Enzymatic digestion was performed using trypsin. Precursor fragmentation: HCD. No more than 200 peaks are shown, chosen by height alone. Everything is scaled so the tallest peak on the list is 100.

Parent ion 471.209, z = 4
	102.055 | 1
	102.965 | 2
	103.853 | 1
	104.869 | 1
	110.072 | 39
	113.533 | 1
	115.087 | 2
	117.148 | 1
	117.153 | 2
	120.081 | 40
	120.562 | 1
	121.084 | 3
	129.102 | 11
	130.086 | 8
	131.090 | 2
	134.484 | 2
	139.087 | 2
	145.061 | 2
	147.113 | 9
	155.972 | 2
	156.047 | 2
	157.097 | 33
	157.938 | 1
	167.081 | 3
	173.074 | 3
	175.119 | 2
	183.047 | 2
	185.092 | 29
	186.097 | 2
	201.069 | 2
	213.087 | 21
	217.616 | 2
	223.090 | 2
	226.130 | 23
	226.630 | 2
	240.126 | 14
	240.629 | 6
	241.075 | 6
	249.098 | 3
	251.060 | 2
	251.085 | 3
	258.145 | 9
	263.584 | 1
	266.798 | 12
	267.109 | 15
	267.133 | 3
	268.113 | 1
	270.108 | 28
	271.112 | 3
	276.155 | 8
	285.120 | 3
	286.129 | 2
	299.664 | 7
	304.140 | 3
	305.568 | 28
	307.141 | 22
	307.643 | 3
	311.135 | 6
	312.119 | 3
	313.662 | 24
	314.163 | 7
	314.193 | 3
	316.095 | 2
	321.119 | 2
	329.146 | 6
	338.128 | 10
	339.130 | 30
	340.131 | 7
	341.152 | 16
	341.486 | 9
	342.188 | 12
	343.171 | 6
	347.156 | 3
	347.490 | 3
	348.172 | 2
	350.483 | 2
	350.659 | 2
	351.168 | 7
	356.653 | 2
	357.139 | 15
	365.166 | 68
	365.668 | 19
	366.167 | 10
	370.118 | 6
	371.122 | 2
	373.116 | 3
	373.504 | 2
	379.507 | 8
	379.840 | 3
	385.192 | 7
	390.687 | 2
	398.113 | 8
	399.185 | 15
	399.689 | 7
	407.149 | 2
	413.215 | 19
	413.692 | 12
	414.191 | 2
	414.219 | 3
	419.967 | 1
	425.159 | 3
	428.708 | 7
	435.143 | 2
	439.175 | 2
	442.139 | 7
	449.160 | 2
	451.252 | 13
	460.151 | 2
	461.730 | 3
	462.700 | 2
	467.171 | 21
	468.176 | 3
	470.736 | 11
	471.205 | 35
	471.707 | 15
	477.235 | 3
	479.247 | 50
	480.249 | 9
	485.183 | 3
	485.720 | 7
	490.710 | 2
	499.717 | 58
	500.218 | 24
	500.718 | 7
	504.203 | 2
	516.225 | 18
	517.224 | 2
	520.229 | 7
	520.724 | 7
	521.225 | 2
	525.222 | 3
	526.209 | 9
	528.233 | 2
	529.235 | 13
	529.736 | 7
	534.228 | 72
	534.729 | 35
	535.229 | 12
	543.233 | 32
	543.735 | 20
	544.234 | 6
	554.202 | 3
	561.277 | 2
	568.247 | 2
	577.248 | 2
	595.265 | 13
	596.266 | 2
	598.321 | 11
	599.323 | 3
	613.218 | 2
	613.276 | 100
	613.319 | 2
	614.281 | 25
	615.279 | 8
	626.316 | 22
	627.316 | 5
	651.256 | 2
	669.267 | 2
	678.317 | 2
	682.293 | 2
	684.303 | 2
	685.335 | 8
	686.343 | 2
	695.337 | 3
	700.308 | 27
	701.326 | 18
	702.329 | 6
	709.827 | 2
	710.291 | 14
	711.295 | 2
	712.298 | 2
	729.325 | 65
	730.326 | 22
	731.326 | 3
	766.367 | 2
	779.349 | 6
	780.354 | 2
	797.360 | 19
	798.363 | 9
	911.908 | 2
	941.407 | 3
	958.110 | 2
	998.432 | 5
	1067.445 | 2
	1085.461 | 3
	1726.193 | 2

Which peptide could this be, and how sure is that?
RGQHFCPDGSPSPCHEK
Confidence in the match: 0.99

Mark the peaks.
y1 at 147.113, y2 at 276.155, y3 at 413.215, y4 at 516.225, y5 at 613.276, y5++ at 307.141, y6 at 700.308, y6++ at 350.659, y7 at 797.360, y7++ at 399.185, y11++ at 577.248, b3 at 342.188, b4 at 479.247, b4++ at 240.126, b5 at 626.316, b5++ at 313.662, b6 at 729.325, b6++ at 365.166, b7++ at 413.692, b8 at 941.407, b9 at 998.432, b9++ at 499.717, b10 at 1085.461, b10++ at 543.233, y1-H2O at 129.102, y1-NH3 at 130.086, y2-H2O at 258.145, y5-H2O at 595.265, y6-H2O at 682.293, y7-H2O at 779.349, y11-H2O++ at 568.247, b6-NH3 at 712.298, b6-NH3++ at 356.653, b9-H2O++ at 490.710, b10-H2O at 1067.445, b10-H2O++ at 534.228, a3 at 314.193, a4 at 451.252, a5 at 598.321, a6 at 701.326, parent++++ at 471.205, internal GS at 145.061, internal SP-CO at 157.097, internal SP-H2O at 167.081, internal CP-CO at 173.074, internal SP at 185.092, internal CP at 201.069, internal PD at 213.087, internal FC-CO at 223.090, internal CH at 241.075, internal HE-H2O at 249.098, internal FC at 251.085, internal HE at 267.109, internal PDG at 270.108, internal CPD at 316.095, internal GSPS at 329.146, internal PCH at 338.128, internal PDGS at 357.139, internal CHE at 370.118, internal CPDG at 373.116, internal SPCH at 425.159, internal PCHE at 467.171, internal PSPCHE at 651.256, immonium E at 102.055, immonium H at 110.072, immonium F at 120.081, immonium F 13C at 121.084, y1-NH3 13C at 131.090, internal SP 13C at 186.097, b4++ 13C at 240.629, internal HE 13C at 268.113, internal PDG 13C at 271.112, y5++ 13C at 307.643, b5++ 13C at 314.163, b6++ 13C at 365.668, b6++ 13C2 at 366.167, internal CHE 13C at 371.122, y7++ 13C at 399.689, b7++ 13C at 414.191, y3 13C at 414.219, internal PCHE 13C at 468.176, b4 13C at 480.249, b9++ 13C at 500.218, b9++ 13C2 at 500.718, y4 13C at 517.224, b10-H2O++ 13C at 534.729, b10-H2O++ 13C2 at 535.229, b10++ 13C at 543.735, b10++ 13C2 at 544.234, y5-H2O 13C at 596.266, a5 13C at 599.323, y5 13C at 614.281, y5 13C2 at 615.279, b5 13C at 627.316, a6 13C at 702.329, b6 13C at 730.326, b6 13C2 at 731.326, y7-H2O 13C at 780.354, y7 13C at 798.363

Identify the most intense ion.
The ion observed at m/z 613.276 is y5. It represents the last 5 residues (PCHEK), charge 1+.

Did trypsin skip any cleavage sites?
The sequence shows 1: after R1.

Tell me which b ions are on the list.
b3, b4, b5, b6, b7, b8, b9 and b10.

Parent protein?
Cartilage oligomeric matrix protein (Comp, Q9R0G6), residues 222 to 238; the same sequence is also encoded elsewhere (other genes: 1).